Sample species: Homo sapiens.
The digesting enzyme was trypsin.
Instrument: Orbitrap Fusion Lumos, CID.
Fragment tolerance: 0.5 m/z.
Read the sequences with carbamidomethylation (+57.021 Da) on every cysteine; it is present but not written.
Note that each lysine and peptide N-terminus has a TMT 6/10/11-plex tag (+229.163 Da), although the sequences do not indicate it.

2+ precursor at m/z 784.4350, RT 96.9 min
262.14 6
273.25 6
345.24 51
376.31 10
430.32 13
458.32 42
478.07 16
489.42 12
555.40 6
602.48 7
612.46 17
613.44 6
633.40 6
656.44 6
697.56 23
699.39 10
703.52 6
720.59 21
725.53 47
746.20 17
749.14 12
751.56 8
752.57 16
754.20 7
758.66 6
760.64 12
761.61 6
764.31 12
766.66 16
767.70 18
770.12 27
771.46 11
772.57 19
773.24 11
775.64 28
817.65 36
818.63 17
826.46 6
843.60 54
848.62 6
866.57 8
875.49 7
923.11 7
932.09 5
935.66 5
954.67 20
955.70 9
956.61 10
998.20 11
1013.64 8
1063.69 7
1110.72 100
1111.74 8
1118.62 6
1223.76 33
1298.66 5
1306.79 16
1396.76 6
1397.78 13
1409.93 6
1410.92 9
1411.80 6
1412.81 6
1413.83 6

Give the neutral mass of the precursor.
Multiplying (m/z − 1.00728) by 2 gives a neutral mass of 1566.855 Da.

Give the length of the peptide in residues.
The peptide is 12 residues long.

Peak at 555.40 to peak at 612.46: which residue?
Here the gap is 57.06, a match for glycine (G) with its residue mass of 57.02.

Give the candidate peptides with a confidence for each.
DLPGIPLQNESR (confidence 0.99)

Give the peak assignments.
- 262.14: y2
- 633.40: y5
- 843.60: y7
- 956.61: y8
- 1013.64: y9
- 1110.72: y10
- 1223.76: y11
- 345.24: b1
- 458.32: b2
- 555.40: b3
- 612.46: b4
- 725.53: b5
- 935.66: b7
- 1063.69: b8
- 1306.79: b10
- 826.46: y7-NH3
- 430.32: a2
- 697.56: a5
- 775.64: prec-H2O²⁺
- 613.44: b4 M+1
- 1111.74: y10 M+1

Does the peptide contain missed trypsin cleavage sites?
No site was missed.

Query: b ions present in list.
b1, b2, b3, b4, b5, b7, b8 and b10.

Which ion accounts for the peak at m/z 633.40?
It is y5 at m/z 633.40: the last 5 residues (QNESR), charge 1+.

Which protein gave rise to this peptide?
Flap endonuclease GEN homolog 1 (GEN1, Q17RS7), residues 722 to 733.